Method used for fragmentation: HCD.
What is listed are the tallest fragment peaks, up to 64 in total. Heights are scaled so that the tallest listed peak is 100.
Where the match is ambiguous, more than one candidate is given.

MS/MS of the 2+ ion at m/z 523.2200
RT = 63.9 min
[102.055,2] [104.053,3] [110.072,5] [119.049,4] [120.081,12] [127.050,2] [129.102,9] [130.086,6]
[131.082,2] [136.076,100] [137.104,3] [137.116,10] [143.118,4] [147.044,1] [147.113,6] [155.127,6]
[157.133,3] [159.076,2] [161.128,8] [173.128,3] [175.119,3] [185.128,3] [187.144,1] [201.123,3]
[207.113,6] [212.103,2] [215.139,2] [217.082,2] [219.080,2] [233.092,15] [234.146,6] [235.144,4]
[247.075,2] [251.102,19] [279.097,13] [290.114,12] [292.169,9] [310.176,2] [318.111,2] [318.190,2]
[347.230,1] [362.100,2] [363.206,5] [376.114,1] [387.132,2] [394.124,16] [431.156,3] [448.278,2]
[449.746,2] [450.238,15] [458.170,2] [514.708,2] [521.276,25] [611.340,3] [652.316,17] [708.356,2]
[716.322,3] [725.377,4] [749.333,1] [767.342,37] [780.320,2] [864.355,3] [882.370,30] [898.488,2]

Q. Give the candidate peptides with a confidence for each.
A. YDDGWFDK - probable, 95%

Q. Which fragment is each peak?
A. {"120.081": "F immonium", "129.102": "y1-H2O", "130.086": "y1-NH3", "136.076": "Y immonium", "147.113": "y1", "251.102": "a2", "279.097": "b2", "376.114": "b3-H2O", "394.124": "b3", "514.708": "prec-NH3++", "652.316": "y5", "749.333": "y6-H2O", "767.342": "y6", "864.355": "y7-H2O", "882.370": "y7"}

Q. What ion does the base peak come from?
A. The identity of the m/z 136.076 peak is Y immonium: the immonium ion of tyrosine.

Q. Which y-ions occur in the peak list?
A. y1, y5, y6 and y7.